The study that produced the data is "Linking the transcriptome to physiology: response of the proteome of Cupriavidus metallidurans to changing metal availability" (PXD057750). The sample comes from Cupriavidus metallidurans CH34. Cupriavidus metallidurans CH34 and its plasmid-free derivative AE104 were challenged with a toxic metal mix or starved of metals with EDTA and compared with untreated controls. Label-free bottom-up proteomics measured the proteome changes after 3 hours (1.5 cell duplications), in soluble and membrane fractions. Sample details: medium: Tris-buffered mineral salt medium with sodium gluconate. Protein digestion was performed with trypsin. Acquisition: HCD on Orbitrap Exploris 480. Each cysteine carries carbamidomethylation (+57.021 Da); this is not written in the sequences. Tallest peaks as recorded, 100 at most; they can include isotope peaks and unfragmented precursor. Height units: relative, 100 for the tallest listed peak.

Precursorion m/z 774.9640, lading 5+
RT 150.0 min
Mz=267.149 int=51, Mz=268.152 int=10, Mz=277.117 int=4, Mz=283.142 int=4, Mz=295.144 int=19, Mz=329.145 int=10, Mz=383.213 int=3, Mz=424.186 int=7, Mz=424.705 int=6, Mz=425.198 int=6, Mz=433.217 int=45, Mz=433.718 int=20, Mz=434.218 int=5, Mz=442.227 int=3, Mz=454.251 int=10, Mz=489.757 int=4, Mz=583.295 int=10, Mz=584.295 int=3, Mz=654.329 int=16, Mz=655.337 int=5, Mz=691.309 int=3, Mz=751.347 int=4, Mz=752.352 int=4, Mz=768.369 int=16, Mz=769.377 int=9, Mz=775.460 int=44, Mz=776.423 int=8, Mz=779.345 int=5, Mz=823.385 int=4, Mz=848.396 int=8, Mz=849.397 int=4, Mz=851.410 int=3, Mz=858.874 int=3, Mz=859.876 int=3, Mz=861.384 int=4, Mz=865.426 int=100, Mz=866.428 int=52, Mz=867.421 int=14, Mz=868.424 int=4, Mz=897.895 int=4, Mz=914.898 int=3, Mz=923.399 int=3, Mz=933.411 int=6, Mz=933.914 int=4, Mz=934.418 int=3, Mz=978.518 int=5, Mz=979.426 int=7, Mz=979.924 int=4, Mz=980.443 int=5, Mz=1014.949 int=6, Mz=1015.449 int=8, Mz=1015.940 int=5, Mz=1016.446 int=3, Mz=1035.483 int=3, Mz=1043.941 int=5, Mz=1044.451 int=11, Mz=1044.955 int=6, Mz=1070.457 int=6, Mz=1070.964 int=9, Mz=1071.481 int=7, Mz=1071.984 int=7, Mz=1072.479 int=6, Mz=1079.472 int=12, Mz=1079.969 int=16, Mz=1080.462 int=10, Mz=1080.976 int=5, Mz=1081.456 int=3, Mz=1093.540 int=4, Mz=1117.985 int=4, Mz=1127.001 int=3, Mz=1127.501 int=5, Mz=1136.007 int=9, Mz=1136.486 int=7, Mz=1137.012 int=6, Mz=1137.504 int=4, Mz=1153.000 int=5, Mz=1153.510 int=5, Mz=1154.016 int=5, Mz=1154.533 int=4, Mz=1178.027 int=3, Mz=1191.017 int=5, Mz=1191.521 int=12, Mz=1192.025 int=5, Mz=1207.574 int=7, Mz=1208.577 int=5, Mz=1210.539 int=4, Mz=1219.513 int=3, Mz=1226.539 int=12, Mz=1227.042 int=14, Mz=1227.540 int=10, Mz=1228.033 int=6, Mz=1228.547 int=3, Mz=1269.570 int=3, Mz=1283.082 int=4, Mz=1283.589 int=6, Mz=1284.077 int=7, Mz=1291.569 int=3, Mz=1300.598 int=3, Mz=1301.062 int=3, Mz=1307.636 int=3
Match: FFEYFNQHADCAVTAAHELEALVNDLPNAEAHAR
Certainty: 99%
Mods: only the fixed ones
Theoretical neutral mass: 3869.7856 Da
Error: -0.5 ppm
Backbone bonds with an ion: 15 of 33
Stretches of unproven order: Y4-L19, H32-R34
Fragment matches: 267.149 a2; 268.152 a2 iso1; 277.117 internal FE; 283.142 y5-H2O++; 295.144 b2; 329.145 internal VND; 383.213 y3; 424.186 b3; 424.705 y8-NH3++; 433.217 y8++; 433.718 y8++ iso1; 434.218 y8++ iso2; 442.227 internal LVND; 454.251 y4; 489.757 y9++; 583.295 y5; 584.295 y5 iso1; 654.329 y6; 655.337 y6 iso1; 751.347 b19+++; 768.369 y7; 769.377 y7 iso1; 848.396 y8-NH3; 849.397 y8-NH3 iso1; 865.426 y8; 866.428 y8 iso1; 978.518 y9; 1093.540 y10; 1117.985 b19-NH3++; 1191.017 b20++; 1191.521 b20++ iso1; 1192.025 b20++ iso2; 1207.574 y11; 1208.577 y11 iso1; 1226.539 b21++; 1227.042 b21++ iso1; 1227.540 b21++ iso2; 1228.033 b21++ iso3; 1283.082 b22++; 1283.589 b22++ iso1